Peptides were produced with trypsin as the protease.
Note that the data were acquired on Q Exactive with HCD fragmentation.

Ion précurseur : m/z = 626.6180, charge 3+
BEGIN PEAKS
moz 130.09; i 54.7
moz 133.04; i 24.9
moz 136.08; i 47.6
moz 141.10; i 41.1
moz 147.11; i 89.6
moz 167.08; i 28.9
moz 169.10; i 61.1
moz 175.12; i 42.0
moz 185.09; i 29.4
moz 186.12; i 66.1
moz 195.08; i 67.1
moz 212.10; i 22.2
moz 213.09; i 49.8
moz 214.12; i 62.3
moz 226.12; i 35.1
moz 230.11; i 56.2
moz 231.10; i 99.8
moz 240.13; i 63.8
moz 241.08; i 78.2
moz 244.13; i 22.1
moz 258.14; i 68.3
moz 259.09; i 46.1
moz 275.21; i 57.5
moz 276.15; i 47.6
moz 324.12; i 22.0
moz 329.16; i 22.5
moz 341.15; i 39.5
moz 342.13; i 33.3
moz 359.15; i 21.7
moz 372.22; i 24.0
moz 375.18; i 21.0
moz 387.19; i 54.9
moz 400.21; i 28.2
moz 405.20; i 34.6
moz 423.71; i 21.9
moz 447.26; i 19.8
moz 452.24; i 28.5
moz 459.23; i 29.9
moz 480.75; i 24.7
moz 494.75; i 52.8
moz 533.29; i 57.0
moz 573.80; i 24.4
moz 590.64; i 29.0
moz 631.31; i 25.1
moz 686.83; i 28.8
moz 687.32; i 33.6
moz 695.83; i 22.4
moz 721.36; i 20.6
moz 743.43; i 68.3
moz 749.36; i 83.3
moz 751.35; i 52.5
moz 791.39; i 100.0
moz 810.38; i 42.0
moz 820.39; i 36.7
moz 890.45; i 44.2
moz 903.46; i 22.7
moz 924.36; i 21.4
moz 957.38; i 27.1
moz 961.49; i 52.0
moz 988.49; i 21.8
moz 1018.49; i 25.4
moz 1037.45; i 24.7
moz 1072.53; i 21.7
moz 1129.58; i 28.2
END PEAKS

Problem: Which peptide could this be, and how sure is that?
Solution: EETQEDKDC(+57.02)PIKEEK
Conf.: firm, 99%

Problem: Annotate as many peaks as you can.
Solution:
- y1-NH3+, 130.09
- imm(C(cam)), 133.04
- y1+, 147.11
- internal-TQ-H2O, 212.10
- internal-TQ, 230.11
- a2+, 231.10
- b2-H2O+, 241.08
- internal-DK, 244.13
- y2-H2O+, 258.14
- b2+, 259.09
- y2+, 276.15
- internal-ETQ-H2O, 341.15
- b3-H2O+, 342.13
- internal-ETQ, 359.15
- y6++, 372.22
- y3-H2O+, 387.19
- y3+, 405.20
- y7++, 452.24
- y4+, 533.29
- y9++, 573.80
- y10++, 631.31
- y11-H2O++, 686.83
- y11-NH3++, 687.32
- y11++, 695.83
- y6+, 743.43
- y12-NH3++, 751.35
- y13++, 810.38
- y7+, 903.46
- b8-H2O+, 957.38
- y8+, 1018.49

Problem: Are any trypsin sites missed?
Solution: Missed after K7 and K12; count 2.